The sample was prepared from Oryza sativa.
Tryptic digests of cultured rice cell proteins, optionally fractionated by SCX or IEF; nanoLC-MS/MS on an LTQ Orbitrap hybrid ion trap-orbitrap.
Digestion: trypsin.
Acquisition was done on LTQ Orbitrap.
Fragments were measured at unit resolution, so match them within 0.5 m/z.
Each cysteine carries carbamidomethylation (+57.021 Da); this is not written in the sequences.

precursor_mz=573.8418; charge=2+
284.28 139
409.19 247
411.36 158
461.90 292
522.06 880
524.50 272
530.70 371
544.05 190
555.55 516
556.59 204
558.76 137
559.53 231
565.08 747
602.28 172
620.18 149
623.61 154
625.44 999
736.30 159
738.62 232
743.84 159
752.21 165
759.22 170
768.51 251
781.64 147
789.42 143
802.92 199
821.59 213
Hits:
1. [Gln->pyro-Glu]-QIIALTLTYK, 99%
Chemical formula: C55H91N11O15
Theoretical neutral mass: 1145.6696 Da
Precursor mass error: -0.5 ppm
Cleavages seen: 5 of 9
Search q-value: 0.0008
Precursor neutral mass: 1145.669 Da
Stretches of unproven order: Q1-I2, I3-A4, T8-K10
Fragment matches:
411.36: y(3) +TYK
524.50: y(4) +L
625.44: y(5) +T
738.62: y(6) +L
461.90: y(8)++ +IA
409.19: b(4)
623.61: b(6) +LT
565.08: p-H2O++